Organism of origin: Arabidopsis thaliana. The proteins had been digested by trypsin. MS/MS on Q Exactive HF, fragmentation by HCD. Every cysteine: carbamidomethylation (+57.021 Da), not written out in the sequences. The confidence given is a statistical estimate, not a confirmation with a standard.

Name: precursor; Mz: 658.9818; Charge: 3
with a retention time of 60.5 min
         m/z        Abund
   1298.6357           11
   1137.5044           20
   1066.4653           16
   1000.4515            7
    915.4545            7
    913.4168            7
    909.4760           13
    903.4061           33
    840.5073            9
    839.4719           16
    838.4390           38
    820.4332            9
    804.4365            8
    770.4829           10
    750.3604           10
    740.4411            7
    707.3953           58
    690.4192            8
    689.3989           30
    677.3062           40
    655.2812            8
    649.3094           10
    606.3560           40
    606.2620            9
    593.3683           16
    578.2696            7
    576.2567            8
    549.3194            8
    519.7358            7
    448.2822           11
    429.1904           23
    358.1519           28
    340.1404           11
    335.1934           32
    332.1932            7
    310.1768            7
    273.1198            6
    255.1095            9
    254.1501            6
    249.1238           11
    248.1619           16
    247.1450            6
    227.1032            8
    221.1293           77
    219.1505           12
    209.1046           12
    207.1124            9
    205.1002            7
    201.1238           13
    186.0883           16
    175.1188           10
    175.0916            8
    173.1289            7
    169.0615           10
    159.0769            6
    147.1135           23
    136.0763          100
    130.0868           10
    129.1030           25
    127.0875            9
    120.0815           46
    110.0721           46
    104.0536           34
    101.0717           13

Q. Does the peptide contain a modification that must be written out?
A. No modifications to list.

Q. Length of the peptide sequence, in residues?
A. The peptide has 18 residues.

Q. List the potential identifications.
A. TFGYHAPEYAMTGTLSTK - 99%

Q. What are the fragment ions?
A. imm. M = 104.05 | imm. H = 110.07 | imm. F = 120.08 | y1-H2O = 129.10 | y1-NH3 = 130.09 | imm. Y = 136.08 | y1 = 147.11 | int(TG) = 159.08 | int(LS-CO) = 173.13 | int(LS) = 201.12 | int(FG) = 205.10 | int(HA) = 209.10 | a2 = 221.13 | int(PE) = 227.10 | y2 = 248.16 | b2 = 249.12 | y3 = 335.19 | int(GYH) = 358.15 | int(GYHA) = 429.19 | y4 = 448.28 | b5 = 606.26 | y6 = 606.36 | a6 = 649.31 | b6 = 677.31 | y7 = 707.40 | y8-H2O = 820.43 | y8 = 838.44 | b8 = 903.41 | y9 = 909.48 | b9 = 1066.47 | b10 = 1137.50 | y12 = 1298.64

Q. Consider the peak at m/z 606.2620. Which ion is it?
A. The peak at m/z 606.2620 is assigned to b5, which represents the first 5 residues (TFGYH), charge 1+.